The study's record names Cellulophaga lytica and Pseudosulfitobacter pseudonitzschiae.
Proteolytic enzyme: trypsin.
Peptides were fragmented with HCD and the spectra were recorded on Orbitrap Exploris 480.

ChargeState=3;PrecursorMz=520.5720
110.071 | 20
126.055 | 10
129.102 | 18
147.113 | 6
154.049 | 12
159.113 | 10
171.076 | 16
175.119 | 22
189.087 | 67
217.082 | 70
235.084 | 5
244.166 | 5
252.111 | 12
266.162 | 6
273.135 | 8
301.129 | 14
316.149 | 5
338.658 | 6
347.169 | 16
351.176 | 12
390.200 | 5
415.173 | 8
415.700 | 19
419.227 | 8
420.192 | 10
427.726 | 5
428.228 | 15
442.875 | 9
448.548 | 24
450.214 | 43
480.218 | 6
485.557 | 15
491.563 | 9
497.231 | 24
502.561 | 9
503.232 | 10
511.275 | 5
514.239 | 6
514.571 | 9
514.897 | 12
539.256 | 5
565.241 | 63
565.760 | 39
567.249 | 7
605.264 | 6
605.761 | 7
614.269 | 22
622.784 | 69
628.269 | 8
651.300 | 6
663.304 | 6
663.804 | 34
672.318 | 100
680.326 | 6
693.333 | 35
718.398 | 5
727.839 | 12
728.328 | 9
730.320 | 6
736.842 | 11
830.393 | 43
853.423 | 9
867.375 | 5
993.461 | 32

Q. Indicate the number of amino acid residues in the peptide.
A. The peptide is 13 residues long.

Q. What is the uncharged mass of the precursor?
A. By the relation M = (m/z − 1.00728) × 3, M is 1558.694 Da.

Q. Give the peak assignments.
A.
175.12	y1
450.21	y4
565.24	y5
693.33	y6
347.17	y6 2+
830.39	y7
415.70	y7 2+
993.46	y8
497.23	y8 2+
565.76	y9 2+
622.78	y10 2+
672.32	y11 2+
448.55	y11 3+
736.84	y12 2+
491.56	y12 3+
217.08	b2
316.15	b3
567.25	b5
730.32	b6
867.38	b7
338.66	y6-NH3 2+
614.27	y10-NH3 2+
663.30	y11-H2O 2+
663.80	y11-NH3 2+
727.84	y12-H2O 2+
728.33	y12-NH3 2+
189.09	a2
539.26	a5
514.57	p-H2O 3+
514.90	p-NH3 3+
252.11	internal NH
266.16	internal HK
273.14	internal HY-CO
301.13	internal HY
351.18	internal VNH
415.17	internal NHY
480.22	internal EVNH
514.24	internal VNHY
110.07	H immonium

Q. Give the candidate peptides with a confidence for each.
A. SEVNHYHKDGSMR
Est. probability: 99%
Other possibilities: none found